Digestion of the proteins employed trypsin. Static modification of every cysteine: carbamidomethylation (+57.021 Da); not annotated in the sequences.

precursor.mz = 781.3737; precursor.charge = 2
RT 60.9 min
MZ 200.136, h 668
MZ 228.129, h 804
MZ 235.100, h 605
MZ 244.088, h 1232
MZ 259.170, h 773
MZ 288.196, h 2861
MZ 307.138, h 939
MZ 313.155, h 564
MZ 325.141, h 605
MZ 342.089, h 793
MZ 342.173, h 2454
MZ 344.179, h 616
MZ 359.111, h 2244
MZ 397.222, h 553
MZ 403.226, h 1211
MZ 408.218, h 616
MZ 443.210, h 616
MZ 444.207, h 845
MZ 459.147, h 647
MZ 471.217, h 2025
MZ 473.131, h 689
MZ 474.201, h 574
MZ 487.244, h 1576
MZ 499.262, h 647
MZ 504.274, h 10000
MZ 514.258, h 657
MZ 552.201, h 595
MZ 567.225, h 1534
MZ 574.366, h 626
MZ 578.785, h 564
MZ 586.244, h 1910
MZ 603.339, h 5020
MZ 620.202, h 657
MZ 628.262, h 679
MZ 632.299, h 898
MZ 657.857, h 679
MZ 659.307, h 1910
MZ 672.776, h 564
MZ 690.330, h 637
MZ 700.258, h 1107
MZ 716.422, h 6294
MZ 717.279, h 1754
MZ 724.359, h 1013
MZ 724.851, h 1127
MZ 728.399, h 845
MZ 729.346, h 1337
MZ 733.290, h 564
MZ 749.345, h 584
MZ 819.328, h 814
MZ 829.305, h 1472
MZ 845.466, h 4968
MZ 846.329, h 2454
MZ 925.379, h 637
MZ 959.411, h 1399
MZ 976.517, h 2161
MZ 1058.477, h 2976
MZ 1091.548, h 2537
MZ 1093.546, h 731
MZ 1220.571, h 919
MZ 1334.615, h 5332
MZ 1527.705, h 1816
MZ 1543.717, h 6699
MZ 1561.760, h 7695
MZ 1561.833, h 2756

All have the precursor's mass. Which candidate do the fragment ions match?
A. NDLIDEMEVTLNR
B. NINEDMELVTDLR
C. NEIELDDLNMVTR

B - NINEDMELVTDLR. Matched ions (b and y): 1 for A, 17 for B and 2 for C.

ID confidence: 0.99
Peak identities: 288.196 (y2); 403.226 (y3); 504.274 (y4); 603.339 (y5); 716.422 (y6); 845.466 (y7); 976.517 (y8); 1091.548 (y9); 1220.571 (y10); 1334.615 (y11); 724.359 (y12^2+); 228.129 (b2); 342.173 (b3); 471.217 (b4); 586.244 (b5); 717.279 (b6); 846.329 (b7); 959.411 (b8); 1058.477 (b9); 487.244 (y4-NH3); 659.307 (y11-NH3^2+); 700.258 (b6-NH3); 829.305 (b7-NH3); 200.136 (a2)